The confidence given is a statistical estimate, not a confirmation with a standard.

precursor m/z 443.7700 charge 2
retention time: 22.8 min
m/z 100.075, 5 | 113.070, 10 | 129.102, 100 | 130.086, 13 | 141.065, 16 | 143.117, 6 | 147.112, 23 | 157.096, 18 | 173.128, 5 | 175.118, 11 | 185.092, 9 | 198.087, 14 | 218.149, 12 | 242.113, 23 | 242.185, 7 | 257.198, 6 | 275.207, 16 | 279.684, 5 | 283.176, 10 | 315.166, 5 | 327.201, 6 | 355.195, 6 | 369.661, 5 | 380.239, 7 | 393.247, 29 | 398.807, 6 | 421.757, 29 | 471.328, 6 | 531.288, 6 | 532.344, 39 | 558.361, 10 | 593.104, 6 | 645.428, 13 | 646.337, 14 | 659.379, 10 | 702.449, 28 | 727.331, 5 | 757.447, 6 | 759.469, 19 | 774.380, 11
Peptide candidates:
1. (+26)-TGGLSGIKK [0.85]
Modifications: an acetaldehyde adduct on the N-terminus
Calculated mass: 885.5284 Da
Precursor error: -3.3 ppm
Order not fixed by the main ion series: S5-I7
Annotated peaks:
m/z 100.075, 5 [a1] | 113.070, 10 [unknown] | 129.102, 100 [y1-H2O] | 130.086, 13 [y1-NH3] | 141.065, 16 [unknown] | 143.117, 6 [unknown] | 147.112, 23 [y1] | 157.096, 18 [a2] | 173.128, 5 [unknown] | 175.118, 11 [unknown] | 185.092, 9 [b2] | 198.087, 14 [unknown] | 218.149, 12 [unknown] | 242.113, 23 [b3] | 242.185, 7 [unknown] | 257.198, 6 [y2-H2O] | 275.207, 16 [y2] | 279.684, 5 [unknown] | 283.176, 10 [unknown] | 315.166, 5 [int(GGLS)] | 327.201, 6 [a4] | 355.195, 6 [b4] | 369.661, 5 [unknown] | 380.239, 7 [y8^2] | 393.247, 29 [unknown] | 398.807, 6 [unknown] | 421.757, 29 [unknown] | 471.328, 6 [unknown] | 531.288, 6 [unknown] | 532.344, 39 [y5] | 558.361, 10 [unknown] | 593.104, 6 [unknown] | 645.428, 13 [y6] | 646.337, 14 [unknown] | 659.379, 10 [unknown] | 702.449, 28 [y7] | 727.331, 5 [unknown] | 757.447, 6 [unknown] | 759.469, 19 [y8] | 774.380, 11 [unknown]

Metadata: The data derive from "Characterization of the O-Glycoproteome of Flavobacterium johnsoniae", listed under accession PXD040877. The material is from Flavobacterium johnsoniae UW101. The sample: strain: UW101; extract: SDS-PAGE gel bands, trypsin digest. The enzyme used for digestion was trypsin. MS instrument: Orbitrap Fusion Lumos.